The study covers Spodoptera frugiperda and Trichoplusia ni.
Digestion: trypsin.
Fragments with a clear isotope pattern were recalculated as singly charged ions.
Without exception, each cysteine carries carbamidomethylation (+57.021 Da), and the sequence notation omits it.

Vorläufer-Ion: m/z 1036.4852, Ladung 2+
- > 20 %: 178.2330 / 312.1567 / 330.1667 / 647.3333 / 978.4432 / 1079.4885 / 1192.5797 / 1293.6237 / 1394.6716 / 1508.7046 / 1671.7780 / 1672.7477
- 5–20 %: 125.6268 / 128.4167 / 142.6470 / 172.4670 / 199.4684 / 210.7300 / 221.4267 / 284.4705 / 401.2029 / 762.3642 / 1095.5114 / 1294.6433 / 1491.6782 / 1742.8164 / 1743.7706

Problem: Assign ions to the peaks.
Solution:
m/z 647.3333: y5
m/z 762.3642: y6 +D
m/z 978.4432: y8 +TD
m/z 1079.4885: y9 +T
m/z 1192.5797: y10 +I
m/z 1293.6237: y11 +T
m/z 1394.6716: y12 +T
m/z 1508.7046: y13 +N
m/z 1671.7780: y14 +Y
m/z 1742.8164: y15 +A
m/z 330.1667: b3 +DTI
m/z 401.2029: b4 +A
m/z 1491.6782: y13-NH3
m/z 312.1567: b3-H2O

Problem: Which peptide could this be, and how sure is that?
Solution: DTIAYNTTITTDDTEELR
Confidence: confident, 99%
Other possibilities: nothing close